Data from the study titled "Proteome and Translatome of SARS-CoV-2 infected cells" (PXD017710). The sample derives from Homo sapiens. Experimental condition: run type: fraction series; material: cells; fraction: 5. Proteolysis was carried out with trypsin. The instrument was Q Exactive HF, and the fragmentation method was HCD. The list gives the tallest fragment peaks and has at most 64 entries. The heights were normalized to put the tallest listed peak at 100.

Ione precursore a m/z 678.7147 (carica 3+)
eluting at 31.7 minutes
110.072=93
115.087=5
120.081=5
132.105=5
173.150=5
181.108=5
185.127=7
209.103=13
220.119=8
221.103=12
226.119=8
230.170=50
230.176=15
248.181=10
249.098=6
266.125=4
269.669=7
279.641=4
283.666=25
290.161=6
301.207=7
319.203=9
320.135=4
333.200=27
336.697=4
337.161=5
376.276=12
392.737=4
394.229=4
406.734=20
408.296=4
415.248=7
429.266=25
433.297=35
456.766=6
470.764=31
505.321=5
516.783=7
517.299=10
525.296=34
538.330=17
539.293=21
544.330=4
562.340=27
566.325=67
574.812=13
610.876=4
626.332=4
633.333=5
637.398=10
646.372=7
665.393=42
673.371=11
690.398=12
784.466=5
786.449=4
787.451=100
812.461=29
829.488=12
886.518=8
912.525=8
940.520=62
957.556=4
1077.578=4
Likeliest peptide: [TMT6plex]-AQHVFQHAVPQEGK[TMT6plex]
Posterior probability: 0.99
Mods: a TMT 6/10/11-plex tag on the N-terminus and a TMT 6/10/11-plex tag on K14; Calculated monoisotopic mass: 2033.1212 Da; Error: +0.5 ppm; Matched intensity: 79%; Cleavages seen: 13 of 13; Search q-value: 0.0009; Protein: Bleomycin hydrolase (BLMH, Q13867); Residues: 49-62; Neutral mass: 2033.122 Da
Peaks accounted for: {"y1": 376.276, "y2": 433.297, "y3": 562.340, "y4": 690.398, "y5": 787.451, "y5^2+": 394.229, "y6": 886.518, "y7": 957.556, "b1": 301.207, "b2": 429.266, "b3": 566.325, "b3^2+": 283.666, "b4": 665.393, "b4^2+": 333.200, "b5": 812.461, "b5^2+": 406.734, "b6": 940.520, "b6^2+": 470.764, "b7": 1077.578, "b7^2+": 539.293, "b8^2+": 574.812, "y3-H2O": 544.330, "y4-NH3": 673.371, "y4-H2O^2+": 336.697, "a3": 538.330, "a4": 637.398, "a5": 784.466, "a6": 912.525, "int HA-CO": 181.108, "int HA": 209.103, "int PQ": 226.119, "int QH": 266.125, "int QHA": 337.161, "immonium H": 110.072, "immonium F": 120.081, "tag ion": 230.170}